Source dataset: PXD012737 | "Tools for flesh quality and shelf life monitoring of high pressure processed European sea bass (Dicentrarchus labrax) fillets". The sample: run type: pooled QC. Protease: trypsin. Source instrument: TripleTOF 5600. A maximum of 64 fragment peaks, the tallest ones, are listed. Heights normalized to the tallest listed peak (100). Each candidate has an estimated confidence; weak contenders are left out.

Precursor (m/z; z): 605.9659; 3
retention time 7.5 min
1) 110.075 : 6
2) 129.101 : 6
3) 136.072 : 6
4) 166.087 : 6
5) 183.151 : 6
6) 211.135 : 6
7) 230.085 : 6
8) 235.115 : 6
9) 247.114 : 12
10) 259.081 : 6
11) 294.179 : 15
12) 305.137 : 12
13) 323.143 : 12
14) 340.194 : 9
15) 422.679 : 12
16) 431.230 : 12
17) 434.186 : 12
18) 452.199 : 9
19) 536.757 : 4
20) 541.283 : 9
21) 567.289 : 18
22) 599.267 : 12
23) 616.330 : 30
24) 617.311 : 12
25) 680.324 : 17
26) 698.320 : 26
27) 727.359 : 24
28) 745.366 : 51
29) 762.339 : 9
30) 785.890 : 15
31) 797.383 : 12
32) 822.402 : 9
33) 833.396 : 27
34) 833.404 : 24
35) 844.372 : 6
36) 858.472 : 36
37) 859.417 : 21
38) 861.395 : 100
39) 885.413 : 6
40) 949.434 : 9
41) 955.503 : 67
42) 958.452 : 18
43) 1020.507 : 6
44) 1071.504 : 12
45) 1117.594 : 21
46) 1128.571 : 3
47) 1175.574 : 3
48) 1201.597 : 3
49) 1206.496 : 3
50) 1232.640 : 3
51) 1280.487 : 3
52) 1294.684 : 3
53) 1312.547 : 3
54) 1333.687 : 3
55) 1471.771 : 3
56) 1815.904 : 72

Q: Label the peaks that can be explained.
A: y2 (294.179), y5 (616.330), y6 (745.366), y8 (955.503), b2 (247.114), b6 (698.320), b7 (861.395), b8 (958.452), y1-H2O (129.101), y6-H2O (727.359), b6-H2O (680.324), b7-NH3 (844.372), b7-NH3²⁺ (422.679), a7 (833.404), precursor (1815.904)

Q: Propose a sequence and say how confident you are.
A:
1. VM[+15.9949]VHTNYPLEGQHFK	0.99